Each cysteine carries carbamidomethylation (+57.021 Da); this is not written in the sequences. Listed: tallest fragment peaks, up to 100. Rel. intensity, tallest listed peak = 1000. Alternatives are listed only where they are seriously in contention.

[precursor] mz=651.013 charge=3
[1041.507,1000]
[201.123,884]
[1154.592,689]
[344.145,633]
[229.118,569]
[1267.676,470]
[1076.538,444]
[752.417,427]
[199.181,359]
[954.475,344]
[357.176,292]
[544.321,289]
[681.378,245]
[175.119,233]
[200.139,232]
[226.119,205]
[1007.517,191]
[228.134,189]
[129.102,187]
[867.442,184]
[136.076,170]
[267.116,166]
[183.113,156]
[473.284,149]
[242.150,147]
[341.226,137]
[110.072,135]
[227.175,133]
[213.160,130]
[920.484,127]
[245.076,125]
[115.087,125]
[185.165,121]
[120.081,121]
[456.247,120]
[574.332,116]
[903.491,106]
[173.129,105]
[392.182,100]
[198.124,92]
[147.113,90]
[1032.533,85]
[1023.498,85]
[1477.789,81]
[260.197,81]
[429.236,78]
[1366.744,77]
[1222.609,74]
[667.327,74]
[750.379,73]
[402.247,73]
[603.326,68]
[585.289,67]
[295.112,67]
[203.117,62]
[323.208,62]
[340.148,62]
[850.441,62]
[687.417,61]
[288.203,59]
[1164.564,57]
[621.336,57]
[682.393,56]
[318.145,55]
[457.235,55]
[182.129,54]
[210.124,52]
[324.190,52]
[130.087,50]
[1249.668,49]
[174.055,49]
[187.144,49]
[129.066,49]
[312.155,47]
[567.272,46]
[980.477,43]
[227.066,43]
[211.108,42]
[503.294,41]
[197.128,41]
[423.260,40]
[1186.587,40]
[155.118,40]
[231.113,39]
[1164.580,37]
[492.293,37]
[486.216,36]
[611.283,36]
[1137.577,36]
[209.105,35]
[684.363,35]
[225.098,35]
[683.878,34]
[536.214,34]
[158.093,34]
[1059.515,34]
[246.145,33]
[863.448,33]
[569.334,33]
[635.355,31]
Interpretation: VEDIQVLLSSDAHAANLR (confidence 0.99)
Modified residues: none
Chemical formula: C83H139N25O29
Explained intensity: 65%
Residues whose order the peaks leave open: V1-E2, I4-Q5
Peak labels: 1041.507 y10, 201.123 a2, 1154.592 y11, 344.145 b3, 229.118 b2, 1267.676 y12, 752.417 y7, 199.181 LL-CO internal, 954.475 y9, 357.176 DIQ internal, 544.321 y5, 681.378 y6, 175.119 y1, 200.139 QV-CO internal, 228.134 QV internal, 867.442 y8, 473.284 y4, 242.150 IQ internal, 110.072 imm H, 227.175 LL internal, 213.160 VL internal, 245.076 ED internal, 185.165 VL-CO internal, 456.247 DIQV internal, 1023.498 y10-H2O, 1477.789 y14-NH3, 1366.744 y13, 667.327 b6-NH3, 402.247 y3, 585.289 b5, 288.203 y2, 1249.668 y12-H2O, 567.272 b5-H2O, 227.066 ED-H2O internal, 211.108 b2-H2O, 486.216 EDIQ internal, 209.105 AH internal, 684.363 b6, 683.878 y13++, 158.093 y1-NH3

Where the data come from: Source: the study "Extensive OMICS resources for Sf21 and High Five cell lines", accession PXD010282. Species listed for the study: Spodoptera frugiperda and Trichoplusia ni. Digestion protease: trypsin. Charge deconvolution was applied to those fragments whose charge was readable.